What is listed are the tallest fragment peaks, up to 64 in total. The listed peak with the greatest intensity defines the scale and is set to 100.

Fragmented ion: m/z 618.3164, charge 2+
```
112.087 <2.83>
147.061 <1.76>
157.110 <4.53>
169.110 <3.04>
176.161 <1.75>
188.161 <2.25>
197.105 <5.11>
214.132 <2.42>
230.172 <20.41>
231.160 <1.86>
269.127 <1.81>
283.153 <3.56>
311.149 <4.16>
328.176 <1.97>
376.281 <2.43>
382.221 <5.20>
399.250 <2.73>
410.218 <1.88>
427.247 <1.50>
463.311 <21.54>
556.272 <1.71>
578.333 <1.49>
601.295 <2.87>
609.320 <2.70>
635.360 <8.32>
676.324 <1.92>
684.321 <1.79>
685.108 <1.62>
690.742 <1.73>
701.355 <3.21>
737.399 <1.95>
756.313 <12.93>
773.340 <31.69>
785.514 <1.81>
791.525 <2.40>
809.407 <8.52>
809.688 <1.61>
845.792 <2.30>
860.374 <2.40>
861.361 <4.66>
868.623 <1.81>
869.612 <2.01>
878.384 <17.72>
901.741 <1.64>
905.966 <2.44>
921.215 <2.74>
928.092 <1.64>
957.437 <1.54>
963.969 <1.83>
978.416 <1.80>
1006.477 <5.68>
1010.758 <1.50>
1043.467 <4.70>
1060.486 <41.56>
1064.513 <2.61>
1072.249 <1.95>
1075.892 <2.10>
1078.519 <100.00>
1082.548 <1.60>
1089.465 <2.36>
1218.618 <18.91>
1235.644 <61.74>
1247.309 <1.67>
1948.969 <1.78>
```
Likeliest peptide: RGNVC(pam)GDSK(tmt)
Confidence: 90%
Modifications: propionamide on C5 and a TMT 6/10/11-plex tag on K9
Elemental formula: C46[13C]4H87N16[15N]O17S
Intensity explained: 42%
Cleavages seen: 7 of 8
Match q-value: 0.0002
Order not fixed by the main ion series: R1-G2
What each peak is: parent (1235.64); b7 (773.34); y2 (463.31); whole tag (230.17); b7-NH3 (756.31); y5 (809.41); y4 (635.36); b2-NH3 (197.11); b3-NH3 (311.15); b5 (601.30); imm(R-NH3) (112.09); a4 (399.25); parent-H2O++ (609.32); y1 (376.28); b2 (214.13); b8 (860.37); b3 (328.18); b4-NH3 (410.22); b4 (427.25); y3 (578.33)

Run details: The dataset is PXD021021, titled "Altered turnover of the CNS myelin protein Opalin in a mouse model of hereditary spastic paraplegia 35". Taxonomy: Mus musculus. The study asks how loss of fatty acid 2-hydroxylase (FA2H), the cause of spastic paraplegia 35, changes the protein make-up of central nervous system myelin. Brain myelin from wild-type and FA2H knockout mice aged 6, 13 and 17 months was compared by TMT-labelled quantitative proteomics. Sample details: material: brain myelin; mixed conditions: wild type and FA2H knockout at 6, 13 and 17 months. The digestion used trypsin. Instrument = LTQ Orbitrap Velos. Note that fragments of known charge are reported as if singly charged.